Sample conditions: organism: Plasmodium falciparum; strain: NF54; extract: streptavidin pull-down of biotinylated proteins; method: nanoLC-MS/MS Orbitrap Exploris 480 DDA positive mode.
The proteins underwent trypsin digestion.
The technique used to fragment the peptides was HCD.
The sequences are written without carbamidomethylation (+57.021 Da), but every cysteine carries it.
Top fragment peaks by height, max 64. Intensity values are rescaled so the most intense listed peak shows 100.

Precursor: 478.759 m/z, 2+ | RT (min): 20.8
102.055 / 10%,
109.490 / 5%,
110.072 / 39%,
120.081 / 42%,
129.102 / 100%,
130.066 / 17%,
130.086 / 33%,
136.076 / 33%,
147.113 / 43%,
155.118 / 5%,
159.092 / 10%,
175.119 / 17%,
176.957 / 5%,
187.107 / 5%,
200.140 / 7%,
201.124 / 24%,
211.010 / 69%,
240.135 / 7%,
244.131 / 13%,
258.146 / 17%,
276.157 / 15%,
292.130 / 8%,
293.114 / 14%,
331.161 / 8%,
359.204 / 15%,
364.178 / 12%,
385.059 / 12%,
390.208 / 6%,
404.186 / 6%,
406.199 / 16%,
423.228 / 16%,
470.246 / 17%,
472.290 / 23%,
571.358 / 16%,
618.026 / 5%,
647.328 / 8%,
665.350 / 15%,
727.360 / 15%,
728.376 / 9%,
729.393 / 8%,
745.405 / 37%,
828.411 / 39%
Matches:
- KYEIFEK, probability 0.90
- KYELFEK, probability 0.05
Mods: none
Formula: C46H69N9O13
Theoretical neutral mass: 955.5015 Da
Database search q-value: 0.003
Residues whose order the peaks leave open: E3-I4
Ions assigned, assuming the first:
y1	147.11
y2	276.16
y3	423.23
y5	665.35
y6	828.41
y1-H2O	129.10
y1-NH3	130.09
y2-H2O	258.15
y3-NH3	406.20
y5-H2O	647.33
b3-NH3	404.19
precursor-NH3²⁺	470.25
imm E	102.06
imm F	120.08
imm Y	136.08